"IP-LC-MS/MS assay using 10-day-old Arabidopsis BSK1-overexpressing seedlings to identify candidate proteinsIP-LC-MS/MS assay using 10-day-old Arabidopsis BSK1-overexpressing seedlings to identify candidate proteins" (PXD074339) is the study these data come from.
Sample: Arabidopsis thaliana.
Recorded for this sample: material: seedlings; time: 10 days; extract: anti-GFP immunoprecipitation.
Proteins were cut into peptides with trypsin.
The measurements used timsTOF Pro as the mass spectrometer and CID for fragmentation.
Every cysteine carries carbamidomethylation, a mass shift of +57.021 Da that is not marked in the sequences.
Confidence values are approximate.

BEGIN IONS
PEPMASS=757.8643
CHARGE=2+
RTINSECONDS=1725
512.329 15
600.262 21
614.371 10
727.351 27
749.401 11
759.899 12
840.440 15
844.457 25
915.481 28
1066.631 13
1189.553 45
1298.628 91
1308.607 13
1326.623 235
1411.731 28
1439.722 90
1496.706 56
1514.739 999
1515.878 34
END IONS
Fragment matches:
600.262: y6
915.481: b8
1189.553: b11
1308.607: b12-H2O
1326.623: b12
Suggested sequence: RIEITCAACGGHLG
Conf.: about even, 60%
Observed mass: 1513.714 Da